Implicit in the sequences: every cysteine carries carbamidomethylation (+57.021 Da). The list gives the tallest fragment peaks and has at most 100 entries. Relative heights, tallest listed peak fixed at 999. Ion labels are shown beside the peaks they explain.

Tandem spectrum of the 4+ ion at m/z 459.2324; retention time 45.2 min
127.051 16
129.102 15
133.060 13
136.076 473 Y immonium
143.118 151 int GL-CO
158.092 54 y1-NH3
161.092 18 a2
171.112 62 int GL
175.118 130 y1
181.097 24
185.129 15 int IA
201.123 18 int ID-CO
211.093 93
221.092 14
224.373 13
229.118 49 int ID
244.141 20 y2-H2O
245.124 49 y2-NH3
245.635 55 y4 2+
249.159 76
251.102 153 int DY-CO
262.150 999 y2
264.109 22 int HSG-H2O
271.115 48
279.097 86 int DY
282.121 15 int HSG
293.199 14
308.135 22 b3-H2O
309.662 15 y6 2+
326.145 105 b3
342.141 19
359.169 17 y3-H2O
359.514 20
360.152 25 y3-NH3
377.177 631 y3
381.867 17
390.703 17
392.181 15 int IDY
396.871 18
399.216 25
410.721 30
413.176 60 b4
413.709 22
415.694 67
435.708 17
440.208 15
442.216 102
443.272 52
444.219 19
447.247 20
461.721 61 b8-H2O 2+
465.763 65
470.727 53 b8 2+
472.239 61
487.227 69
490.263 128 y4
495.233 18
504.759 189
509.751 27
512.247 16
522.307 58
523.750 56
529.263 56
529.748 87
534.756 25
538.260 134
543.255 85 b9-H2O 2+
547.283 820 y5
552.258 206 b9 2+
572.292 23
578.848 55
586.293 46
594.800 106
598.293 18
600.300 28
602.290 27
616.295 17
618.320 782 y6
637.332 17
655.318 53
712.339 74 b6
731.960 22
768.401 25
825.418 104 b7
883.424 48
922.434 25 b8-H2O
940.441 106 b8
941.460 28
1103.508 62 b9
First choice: STHSGK(gg)IDYIAGLDSR (99%)
Modified residues: a diglycine remnant of ubiquitin on K6
Chemical formula: C77H124N24O28
Monoisotopic mass: 1832.9017 Da
Matched intensity: 73%
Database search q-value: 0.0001
Taxon: Mus musculus

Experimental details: This one is from Mus musculus. Enzyme: trypsin. The instrument in this experiment was Q Exactive; ions were fragmented by HCD.